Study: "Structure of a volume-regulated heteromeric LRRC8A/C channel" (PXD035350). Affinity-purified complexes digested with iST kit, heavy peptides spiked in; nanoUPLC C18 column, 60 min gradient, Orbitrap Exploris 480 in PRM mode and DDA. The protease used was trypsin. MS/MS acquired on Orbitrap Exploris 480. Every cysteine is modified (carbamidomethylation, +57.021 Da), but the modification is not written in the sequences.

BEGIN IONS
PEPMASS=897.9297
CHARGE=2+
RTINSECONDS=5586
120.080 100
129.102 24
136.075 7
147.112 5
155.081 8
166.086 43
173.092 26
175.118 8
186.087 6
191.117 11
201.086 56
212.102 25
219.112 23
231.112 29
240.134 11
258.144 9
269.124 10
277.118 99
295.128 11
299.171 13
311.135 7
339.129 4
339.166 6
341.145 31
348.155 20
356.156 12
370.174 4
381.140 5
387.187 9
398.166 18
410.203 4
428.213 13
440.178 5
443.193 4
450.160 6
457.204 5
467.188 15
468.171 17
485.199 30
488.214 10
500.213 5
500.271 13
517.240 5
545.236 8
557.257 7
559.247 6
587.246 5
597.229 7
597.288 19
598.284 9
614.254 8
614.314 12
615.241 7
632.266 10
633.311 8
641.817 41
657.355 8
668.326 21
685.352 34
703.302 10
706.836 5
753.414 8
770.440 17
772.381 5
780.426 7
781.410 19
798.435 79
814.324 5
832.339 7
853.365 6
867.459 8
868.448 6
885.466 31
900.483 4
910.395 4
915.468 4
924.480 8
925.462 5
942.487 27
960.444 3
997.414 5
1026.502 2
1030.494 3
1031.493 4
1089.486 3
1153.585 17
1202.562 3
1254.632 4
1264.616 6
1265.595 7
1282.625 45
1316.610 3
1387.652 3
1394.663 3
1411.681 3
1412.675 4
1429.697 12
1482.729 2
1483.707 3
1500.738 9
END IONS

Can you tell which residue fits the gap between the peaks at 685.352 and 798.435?
Here the gap is 113.083, a match for leucine or isoleucine (L/I) with its residue mass of 113.084.

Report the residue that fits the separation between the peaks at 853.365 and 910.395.
Taking the difference yields 57.030, in agreement with glycine (G), residue mass 57.021.

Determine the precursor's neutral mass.
The value is 1793.845 Da, the product of (m/z − 1.00728) and 2.

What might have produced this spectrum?
KEELNAISGPNEFAEF
Confidence: 99%

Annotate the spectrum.
166.086 is y1, 295.128 is y2, 853.365 is y7, 910.395 is y8, 258.144 is b2, 387.187 is b3, 500.271 is b4, 614.314 is b5, 685.352 is b6, 798.435 is b7, 885.466 is b8, 942.487 is b9, 1153.585 is b11, 1282.625 is b12, 641.817 is b12^2, 1429.697 is b13, 1500.738 is b14, 277.118 is y2-H2O, 348.155 is y3-H2O, 240.134 is b2-H2O, 597.288 is b5-NH3, 668.326 is b6-NH3, 780.426 is b7-H2O, 781.410 is b7-NH3, 867.459 is b8-H2O, 868.448 is b8-NH3, 924.480 is b9-H2O, 925.462 is b9-NH3, 1264.616 is b12-H2O, 1265.595 is b12-NH3, 1411.681 is b13-H2O, 1412.675 is b13-NH3, 706.836 is b13-NH3^2, 1482.729 is b14-H2O, 1483.707 is b14-NH3, 657.355 is a6, 770.440 is a7, 1254.632 is a12, 155.081 is internal GP, 173.092 is internal AE-CO, 186.087 is internal NA, 191.117 is internal FA-CO, 201.086 is internal AE, 212.102 is internal PN, 219.112 is internal FA, 269.124 is internal GPN, 299.171 is internal LNA, 341.145 is internal PNE, 356.156 is internal SGPN, 398.166 is internal GPNE, 428.213 is internal ELNA, 488.214 is internal PNEF, 559.247 is internal PNEFA, 120.080 is imm. F

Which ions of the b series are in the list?
b2, b3, b4, b5, b6, b7, b8, b9, b11, b12, b13 and b14.